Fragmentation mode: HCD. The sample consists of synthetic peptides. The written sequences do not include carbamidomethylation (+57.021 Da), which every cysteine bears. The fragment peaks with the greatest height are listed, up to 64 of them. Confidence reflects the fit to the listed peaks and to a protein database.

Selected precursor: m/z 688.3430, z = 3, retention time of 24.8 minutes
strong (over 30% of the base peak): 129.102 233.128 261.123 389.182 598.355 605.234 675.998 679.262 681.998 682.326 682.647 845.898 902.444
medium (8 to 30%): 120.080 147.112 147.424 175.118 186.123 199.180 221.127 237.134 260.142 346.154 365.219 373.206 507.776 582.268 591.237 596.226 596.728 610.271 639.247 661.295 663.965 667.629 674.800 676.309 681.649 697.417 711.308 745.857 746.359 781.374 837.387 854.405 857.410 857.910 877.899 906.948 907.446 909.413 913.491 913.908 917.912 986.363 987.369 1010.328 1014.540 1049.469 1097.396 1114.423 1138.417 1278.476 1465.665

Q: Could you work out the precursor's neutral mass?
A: Multiplying (m/z − 1.00728) by 3 gives a neutral mass of 2062.007 Da.

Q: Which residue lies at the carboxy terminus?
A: K, that is, lysine.

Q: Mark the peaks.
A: [(129.102, "y1-H2O"), (147.112, "y1"), (260.142, "b2"), (373.206, "y3"), (507.776, "y9(2+)"), (598.355, "y5"), (610.271, "b12-H2O(2+)"), (674.800, "b13-H2O(2+)"), (682.326, "p-H2O(3+)"), (697.417, "y6"), (745.857, "y14(2+)"), (746.359, "y14(2+) iso1"), (781.374, "y15(2+)"), (837.387, "b16-NH3(2+)"), (845.898, "b16(2+)"), (902.444, "y17(2+)"), (913.491, "y8"), (1014.540, "y9"), (1049.469, "b10"), (1465.665, "b14")]

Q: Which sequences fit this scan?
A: MKLEASCGTATSEVPKPEK - confident

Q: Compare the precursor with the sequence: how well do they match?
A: By calculation the m/z is 688.3431, which means an error of -0.1 ppm.

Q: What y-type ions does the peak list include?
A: y1, y3, y5, y6, y8, y9, y14, y15 and y17.

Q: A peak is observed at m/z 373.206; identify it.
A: The ion observed at m/z 373.206 is y3. It represents the last 3 residues (PEK), charge 1+.